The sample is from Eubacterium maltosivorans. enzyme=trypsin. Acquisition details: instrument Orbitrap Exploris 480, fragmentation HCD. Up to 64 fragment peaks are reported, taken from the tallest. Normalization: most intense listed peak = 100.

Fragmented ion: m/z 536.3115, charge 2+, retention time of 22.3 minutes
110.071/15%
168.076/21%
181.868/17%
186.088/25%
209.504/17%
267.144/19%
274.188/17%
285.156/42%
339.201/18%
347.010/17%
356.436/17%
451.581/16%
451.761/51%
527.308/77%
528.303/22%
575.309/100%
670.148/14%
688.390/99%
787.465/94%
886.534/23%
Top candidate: QGVVLTELGR (prob. 90%)
Molecular formula: C46H82N14O15
Calculated monoisotopic mass: 1070.6084 Da
Error: +0.0 ppm
Explained intensity: 69%
Backbone bonds with an ion: 4 of 9
Protein match: Uncharacterized protein (CPZ25_016400, A0A4P9CB62)
Protein's organism: Eubacterium maltosivorans
Annotation: 168.076: b2-H2O+ | 186.088: b2+ | 267.144: b3-H2O+ | 285.156: b3+ | 527.308: prec-H2O++ | 575.309: y5+ | 688.390: y6+ | 787.465: y7+ | 886.534: y8+